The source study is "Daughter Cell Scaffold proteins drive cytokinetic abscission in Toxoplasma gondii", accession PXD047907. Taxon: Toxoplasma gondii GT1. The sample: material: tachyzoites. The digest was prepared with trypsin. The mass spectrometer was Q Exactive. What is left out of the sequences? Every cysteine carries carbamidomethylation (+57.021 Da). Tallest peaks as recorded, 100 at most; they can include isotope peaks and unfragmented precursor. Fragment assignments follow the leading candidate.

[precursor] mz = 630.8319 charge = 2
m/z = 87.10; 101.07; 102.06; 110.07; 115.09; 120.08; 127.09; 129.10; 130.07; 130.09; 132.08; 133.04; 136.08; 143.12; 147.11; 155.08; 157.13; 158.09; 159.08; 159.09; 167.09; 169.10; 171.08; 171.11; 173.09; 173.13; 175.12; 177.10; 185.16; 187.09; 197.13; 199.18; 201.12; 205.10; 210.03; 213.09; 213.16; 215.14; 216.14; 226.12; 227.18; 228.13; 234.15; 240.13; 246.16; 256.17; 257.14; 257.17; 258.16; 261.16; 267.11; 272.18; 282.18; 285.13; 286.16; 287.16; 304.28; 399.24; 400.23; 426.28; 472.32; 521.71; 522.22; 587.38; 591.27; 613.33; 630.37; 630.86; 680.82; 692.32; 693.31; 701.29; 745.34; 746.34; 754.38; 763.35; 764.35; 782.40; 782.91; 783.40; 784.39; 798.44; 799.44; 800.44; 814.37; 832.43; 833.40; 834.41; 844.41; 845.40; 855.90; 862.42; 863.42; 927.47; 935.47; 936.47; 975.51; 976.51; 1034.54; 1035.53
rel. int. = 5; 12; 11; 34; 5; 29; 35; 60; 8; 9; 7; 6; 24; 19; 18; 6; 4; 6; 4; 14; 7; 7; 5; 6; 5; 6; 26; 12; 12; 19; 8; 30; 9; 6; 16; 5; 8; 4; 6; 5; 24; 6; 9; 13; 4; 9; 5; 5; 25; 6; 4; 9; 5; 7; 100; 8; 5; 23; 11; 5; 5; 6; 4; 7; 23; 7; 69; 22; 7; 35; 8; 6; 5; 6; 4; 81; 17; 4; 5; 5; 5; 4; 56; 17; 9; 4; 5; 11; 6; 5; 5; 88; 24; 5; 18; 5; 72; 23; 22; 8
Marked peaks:
175.12 y1 +R
246.16 y2 +A
591.27 y5 +GQC
692.32 y6 +T
763.35 y7 +A
862.42 y8 +V
975.51 y9 +I
286.16 b2 +VW
399.24 b3 +I
158.09 y1-NH3
745.34 y7-H2O
844.41 y8-H2O
258.16 a2
101.07 Q immonium
133.04 C(cam) immonium
159.09 W immonium
287.16 b2 isotope
693.31 y6 isotope
764.35 y7 isotope
845.40 y8-H2O isotope
863.42 y8 isotope
976.51 y9 isotope
Leading candidate: VWIVATGQCAR (confidence 99%)
Formula: C55H89N17O15S
Theoretical neutral mass: 1259.6445 Da
Precursor error: +3.8 ppm
Share of listed intensity explained: 40%
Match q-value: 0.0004
Source protein: WD40 repeat-containing protein SMU1 (TGGT1_290850, A0A125YRT1)
Location: 291-301
Taxon: Toxoplasma gondii
Observed mass: 1259.649 Da
Stretches of unproven order: V1-W2, G7-C9